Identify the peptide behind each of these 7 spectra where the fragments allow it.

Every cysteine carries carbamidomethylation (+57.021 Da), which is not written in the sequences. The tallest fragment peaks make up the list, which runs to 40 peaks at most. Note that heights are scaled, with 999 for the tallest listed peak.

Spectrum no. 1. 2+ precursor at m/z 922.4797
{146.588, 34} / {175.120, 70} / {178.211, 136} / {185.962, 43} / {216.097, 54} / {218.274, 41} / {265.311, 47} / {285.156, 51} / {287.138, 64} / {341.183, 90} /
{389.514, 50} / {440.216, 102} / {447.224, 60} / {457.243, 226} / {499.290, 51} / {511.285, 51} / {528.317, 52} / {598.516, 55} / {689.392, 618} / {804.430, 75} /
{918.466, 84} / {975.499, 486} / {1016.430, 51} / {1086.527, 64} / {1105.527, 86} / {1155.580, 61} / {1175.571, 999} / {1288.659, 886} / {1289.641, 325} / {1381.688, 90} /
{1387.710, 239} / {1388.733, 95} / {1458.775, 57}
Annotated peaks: y1 (175.120), y7 (689.392), y8 (804.430), y9 (918.466), y10 (975.499), y12 (1175.571), y13 (1288.659), y14 (1387.710), y15 (1458.775), b5 (457.243), b12 (1155.580), y11-H2O (1086.527), b5-NH3 (440.216), internal-TN (216.097), internal-NAV (285.156), internal-TNA (287.138)
Peptide: GLTNAVLAEGNN[+0.9840]GVSLASR
Assignment confidence: firm

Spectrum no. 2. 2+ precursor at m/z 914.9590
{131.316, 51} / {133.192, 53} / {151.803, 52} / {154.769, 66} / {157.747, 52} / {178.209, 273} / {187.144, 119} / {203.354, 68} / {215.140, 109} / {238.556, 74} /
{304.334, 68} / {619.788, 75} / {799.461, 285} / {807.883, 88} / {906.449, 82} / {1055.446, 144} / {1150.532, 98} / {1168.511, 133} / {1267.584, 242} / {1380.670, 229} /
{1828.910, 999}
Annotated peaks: y10 (1055.446), y11 (1168.511), y12 (1267.584), y13 (1380.670), y15²⁺ (807.883), b2 (215.140), y11-H2O (1150.532), a2 (187.144), prec-NH3²⁺ (906.449), prec (1828.910)
Peptide: TIYALVLGENNAADQSK plus a sodium ion in place of a proton (+21.982 Da), site not determined
Assignment confidence: tentative

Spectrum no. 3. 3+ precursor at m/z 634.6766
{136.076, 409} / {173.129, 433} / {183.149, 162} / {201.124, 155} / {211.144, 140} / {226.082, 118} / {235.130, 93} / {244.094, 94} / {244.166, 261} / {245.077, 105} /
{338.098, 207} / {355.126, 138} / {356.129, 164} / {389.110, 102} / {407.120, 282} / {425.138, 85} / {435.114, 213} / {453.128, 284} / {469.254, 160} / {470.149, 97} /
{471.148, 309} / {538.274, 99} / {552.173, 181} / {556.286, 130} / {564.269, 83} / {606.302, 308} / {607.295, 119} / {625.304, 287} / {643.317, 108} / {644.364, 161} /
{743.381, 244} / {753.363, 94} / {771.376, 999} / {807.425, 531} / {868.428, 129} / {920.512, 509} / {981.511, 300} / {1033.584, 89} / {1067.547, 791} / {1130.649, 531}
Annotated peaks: y2 (244.166), y6 (644.364), y7 (807.425), y8 (920.512), y10 (1130.649), b4 (469.254), b4²⁺ (235.130), b5 (556.286), b6 (643.317), b7 (771.376), b8 (868.428), b9 (981.511), b5-H2O (538.274), b6-H2O (625.304), b7-H2O (753.363), a7 (743.381), internal-PL-CO (183.149), internal-PL (211.144), Y immonium (136.076)
Peptide: RSPQSSQPLIYTEGLPK as its M+1 isotope
Assignment confidence: firm

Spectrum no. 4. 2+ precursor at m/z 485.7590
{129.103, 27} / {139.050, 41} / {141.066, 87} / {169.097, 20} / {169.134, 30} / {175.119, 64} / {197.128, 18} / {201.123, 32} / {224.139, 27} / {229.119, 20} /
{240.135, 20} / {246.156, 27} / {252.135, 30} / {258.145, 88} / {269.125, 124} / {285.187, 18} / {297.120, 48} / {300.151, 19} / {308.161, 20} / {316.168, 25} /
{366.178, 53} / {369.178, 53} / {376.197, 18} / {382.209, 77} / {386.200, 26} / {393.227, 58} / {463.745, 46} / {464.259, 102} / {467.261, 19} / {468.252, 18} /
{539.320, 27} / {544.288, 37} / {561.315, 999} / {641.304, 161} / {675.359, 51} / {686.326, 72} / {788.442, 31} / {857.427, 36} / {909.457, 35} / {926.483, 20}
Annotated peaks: none
Peptide: no peptide assigned

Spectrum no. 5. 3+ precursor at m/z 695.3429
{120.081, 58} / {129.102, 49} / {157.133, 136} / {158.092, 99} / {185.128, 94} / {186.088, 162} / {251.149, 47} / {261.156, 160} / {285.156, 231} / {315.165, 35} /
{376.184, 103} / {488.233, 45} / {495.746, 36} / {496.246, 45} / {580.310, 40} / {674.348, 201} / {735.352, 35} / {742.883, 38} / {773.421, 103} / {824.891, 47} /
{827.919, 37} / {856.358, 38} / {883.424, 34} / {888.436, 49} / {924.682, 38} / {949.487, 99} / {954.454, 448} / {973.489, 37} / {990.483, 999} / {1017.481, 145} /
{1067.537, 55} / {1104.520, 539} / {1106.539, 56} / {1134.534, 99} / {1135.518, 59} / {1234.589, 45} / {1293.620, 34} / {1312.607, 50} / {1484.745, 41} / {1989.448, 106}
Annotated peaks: y2 (261.156), y3 (376.184), y6 (674.348), y7 (773.421), y8 (888.436), y9 (1017.481), b2 (251.149), b5 (580.310), b9 (954.454), b10 (1067.537), y1-H2O (129.102)
Peptide: LHTLDSTADIEDVGLQN[+0.9840]NK
Assignment confidence: good

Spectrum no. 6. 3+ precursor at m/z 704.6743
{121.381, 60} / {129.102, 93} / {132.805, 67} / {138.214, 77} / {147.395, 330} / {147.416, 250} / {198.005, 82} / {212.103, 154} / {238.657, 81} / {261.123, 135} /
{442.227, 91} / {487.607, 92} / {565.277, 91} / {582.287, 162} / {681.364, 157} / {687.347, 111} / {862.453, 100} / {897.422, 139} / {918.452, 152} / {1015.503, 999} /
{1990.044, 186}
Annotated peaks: y8 (918.452), y9 (1015.503), b6 (582.287), b9 (897.422), y1-H2O (129.102), internal-PN (212.103)
Peptide: VPN[+0.9840]GNVVSEEAPNNVSEEVK
Assignment confidence: fair
Lower-ranked matches: VPNGN[+0.9840]VVSEEAPNNVSEEVK - speculative

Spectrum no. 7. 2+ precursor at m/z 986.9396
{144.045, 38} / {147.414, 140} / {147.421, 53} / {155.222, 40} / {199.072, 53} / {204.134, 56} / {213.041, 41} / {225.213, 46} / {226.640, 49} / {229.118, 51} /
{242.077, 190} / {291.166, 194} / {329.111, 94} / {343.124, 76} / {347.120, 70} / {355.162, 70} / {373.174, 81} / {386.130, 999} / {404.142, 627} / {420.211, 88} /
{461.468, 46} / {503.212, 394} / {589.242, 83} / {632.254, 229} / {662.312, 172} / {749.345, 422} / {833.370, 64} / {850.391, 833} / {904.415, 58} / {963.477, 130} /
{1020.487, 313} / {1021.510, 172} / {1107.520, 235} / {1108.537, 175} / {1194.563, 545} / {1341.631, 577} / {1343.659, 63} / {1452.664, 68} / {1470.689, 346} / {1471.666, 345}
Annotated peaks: y2 (204.134), y3 (291.166), y4 (420.211), y6 (662.312), y7 (749.345), y8 (850.391), y9 (963.477), y10 (1020.487), y11 (1107.520), y12 (1194.563), y13 (1341.631), y14 (1470.689), b3 (347.120), b4 (404.142), b5 (503.212), b6 (632.254), y8-NH3 (833.370), y14-H2O (1452.664), b2-H2O (242.077), b3-H2O (329.111), b4-H2O (386.130), internal-VE (229.118), internal-ESGV (373.174)
Peptide: [+43.0058]-SESGVEFSSGITSNQESGK
Assignment confidence: good

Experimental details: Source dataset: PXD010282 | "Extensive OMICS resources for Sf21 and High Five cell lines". The study covers Spodoptera frugiperda and Trichoplusia ni. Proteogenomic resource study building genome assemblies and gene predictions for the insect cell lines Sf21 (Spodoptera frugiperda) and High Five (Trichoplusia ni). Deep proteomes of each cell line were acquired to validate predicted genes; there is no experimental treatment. The digest was prepared with trypsin. Peaks come from MaxQuant's processed lists, in which most multiply charged fragments are given as 1+.